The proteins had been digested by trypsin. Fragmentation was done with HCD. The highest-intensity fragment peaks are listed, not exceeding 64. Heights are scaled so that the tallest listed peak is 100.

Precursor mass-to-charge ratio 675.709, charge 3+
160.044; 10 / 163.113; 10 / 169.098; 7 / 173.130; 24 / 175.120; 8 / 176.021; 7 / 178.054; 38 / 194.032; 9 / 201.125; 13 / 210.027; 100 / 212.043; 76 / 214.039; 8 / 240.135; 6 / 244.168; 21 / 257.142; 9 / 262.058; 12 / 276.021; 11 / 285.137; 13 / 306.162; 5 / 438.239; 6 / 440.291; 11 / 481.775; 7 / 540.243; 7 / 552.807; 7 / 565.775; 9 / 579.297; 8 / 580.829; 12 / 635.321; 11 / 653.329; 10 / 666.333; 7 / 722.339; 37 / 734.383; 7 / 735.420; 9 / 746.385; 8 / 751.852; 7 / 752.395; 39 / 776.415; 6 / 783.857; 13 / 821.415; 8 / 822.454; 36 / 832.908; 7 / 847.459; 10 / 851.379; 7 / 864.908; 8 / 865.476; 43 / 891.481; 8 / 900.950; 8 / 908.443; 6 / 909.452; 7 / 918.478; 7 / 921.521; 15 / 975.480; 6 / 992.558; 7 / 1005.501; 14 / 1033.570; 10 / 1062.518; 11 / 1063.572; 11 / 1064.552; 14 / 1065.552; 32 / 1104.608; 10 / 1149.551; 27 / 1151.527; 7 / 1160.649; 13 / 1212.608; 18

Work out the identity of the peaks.
y2+ at 244.17, y4+ at 440.29, y7+ at 735.42, y8+ at 822.45, y9+ at 921.52, y10+ at 992.56, y12+ at 1160.65, y12++ at 580.83, b5+ at 540.24, b6+ at 653.33, b7+ at 752.40, b8+ at 865.48, b9++ at 481.78, b10+ at 1033.57, b11+ at 1104.61, b11++ at 552.81, b18++ at 891.48, b6-H2O+ at 635.32, b7-H2O+ at 734.38, b8-H2O+ at 847.46, a2+ at 201.13, internal PAA at 240.14

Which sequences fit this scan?
1. DISHSIVLPAAVSSAHPVPK (confidence 99%)

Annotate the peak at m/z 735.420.
m/z 735.420: y7+, the last 7 residues (SAHPVPK), charge 1+.

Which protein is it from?
Methionine aminopeptidase 1D, mitochondrial (METAP1D, Q6UB28), residues 47 to 66.

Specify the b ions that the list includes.
b5, b6, b7, b8, b9, b10, b11 and b18.

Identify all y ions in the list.
y2, y4, y7, y8, y9, y10 and y12.